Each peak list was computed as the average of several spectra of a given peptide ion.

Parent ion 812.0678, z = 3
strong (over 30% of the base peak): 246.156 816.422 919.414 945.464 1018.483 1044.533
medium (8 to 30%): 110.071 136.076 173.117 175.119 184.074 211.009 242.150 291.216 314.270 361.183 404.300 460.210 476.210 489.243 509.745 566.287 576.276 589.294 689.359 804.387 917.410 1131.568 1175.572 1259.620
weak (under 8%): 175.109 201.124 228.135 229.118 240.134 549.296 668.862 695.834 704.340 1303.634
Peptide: [+144.1021]-TDQSLDDVLQMVELNLDDAR, high
Molecular formula: C98[13C]3H168N27[15N]O39S; Calculated mass: 2433.1815 Da; Matched intensity: 74%; Order not shown by the fragments: L14-N15, D17-A19
Interpreted peaks: y1 = 175.119, SL internal = 201.124, LN internal = 228.135, LD internal = 229.118, LQ internal = 242.150, b1 = 246.156, b2 = 361.183, y4 = 476.210, b3 = 489.243, b4 = 576.276, y5 = 589.294, b5 = 689.359, b6 = 804.387, y7 = 816.422, b7 = 919.414, y8 = 945.464, b8 = 1018.483, y9 = 1044.533, b9 = 1131.568, y10 = 1175.572, b10 = 1259.620, y11 = 1303.634

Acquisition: The material is from Plasmodium falciparum. Tandem mass spectra were obtained by HCD.